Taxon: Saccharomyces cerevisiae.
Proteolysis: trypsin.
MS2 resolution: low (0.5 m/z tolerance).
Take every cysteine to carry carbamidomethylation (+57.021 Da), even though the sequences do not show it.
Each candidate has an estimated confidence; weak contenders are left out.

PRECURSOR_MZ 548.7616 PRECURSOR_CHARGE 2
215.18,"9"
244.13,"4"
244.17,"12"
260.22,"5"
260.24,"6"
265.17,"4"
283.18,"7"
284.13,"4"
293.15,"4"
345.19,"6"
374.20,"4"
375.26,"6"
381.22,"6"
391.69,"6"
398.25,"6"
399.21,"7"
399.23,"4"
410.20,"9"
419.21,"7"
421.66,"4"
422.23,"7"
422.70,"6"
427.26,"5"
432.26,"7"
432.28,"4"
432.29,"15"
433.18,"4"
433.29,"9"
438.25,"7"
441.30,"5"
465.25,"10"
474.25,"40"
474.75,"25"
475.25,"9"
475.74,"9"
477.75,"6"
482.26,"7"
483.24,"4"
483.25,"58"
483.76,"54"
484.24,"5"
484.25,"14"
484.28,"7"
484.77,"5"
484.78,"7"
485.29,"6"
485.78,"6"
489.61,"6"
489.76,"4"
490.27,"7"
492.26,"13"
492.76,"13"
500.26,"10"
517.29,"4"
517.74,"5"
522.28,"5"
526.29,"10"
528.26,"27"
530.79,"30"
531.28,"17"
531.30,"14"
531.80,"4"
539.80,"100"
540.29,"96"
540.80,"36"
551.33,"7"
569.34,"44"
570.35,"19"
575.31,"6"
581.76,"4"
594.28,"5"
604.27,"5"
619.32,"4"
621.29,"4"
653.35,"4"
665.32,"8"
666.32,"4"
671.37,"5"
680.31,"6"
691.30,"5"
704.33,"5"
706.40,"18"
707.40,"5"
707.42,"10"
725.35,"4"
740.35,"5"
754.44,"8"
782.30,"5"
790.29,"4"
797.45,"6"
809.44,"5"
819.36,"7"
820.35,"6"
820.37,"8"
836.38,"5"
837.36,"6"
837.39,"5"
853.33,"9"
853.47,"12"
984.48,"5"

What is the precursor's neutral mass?
1095.509 Da, from (m/z − 1.00728) × 2.

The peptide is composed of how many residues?
9 residues long.

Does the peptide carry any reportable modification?
Negative.

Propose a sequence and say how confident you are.
ENFHHGDKL (confidence 99%)

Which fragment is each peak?
260.24 y2, 375.26 y3, 432.29 y4, 569.34 y5, 706.40 y6, 853.47 y7, 244.17 b2, 528.26 b4, 665.32 b5, 837.36 b7, 483.25 b8^2, 551.33 y5-H2O, 374.20 b3-NH3, 704.33 b6-H2O, 819.36 b7-H2O, 820.37 b7-NH3, 500.26 a4, 539.80 parent-H2O^2, 433.18 y4+i, 570.35 y5+i, 666.32 b5+i, 707.40 y6+i

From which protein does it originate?
Enolase 1 (ENO1, P00924), residues 429 to 437; the same sequence is also encoded elsewhere (other genes: 1).